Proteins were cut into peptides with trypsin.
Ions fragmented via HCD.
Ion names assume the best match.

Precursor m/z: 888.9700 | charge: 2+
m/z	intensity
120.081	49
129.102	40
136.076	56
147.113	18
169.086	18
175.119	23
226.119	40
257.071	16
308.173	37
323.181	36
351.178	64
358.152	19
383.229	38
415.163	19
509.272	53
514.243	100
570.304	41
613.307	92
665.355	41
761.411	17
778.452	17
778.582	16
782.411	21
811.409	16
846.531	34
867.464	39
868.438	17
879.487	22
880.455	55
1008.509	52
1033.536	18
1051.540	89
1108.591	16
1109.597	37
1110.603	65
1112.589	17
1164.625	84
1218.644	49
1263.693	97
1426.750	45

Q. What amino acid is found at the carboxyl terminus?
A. K = lysine.

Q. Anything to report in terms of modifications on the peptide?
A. Yes, it bears carbamylation on the N-terminus.

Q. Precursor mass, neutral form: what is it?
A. Evaluating 2 × (m/z − 1.00728) gives 1775.925 Da.

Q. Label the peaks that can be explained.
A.
514.243	b4
1263.693	y13
613.307	b5
1051.540	y11
1164.625	y12
351.178	b3
136.076	imm Y
880.455	p-NH3^2
509.272	y5
120.081	imm F
1426.750	b14
665.355	y7
129.102	a1
323.181	a3
879.487	y9
782.411	y15^2
358.152	GHY internal
1033.536	y11-H2O
147.113	y1
1112.589	b10
778.452	y8
761.411	y8-NH3

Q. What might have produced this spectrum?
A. (carb)-IGHYVLGDTLGVGTFGK
Match confidence: 99%

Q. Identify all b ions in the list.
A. b3, b4, b5, b10 and b14.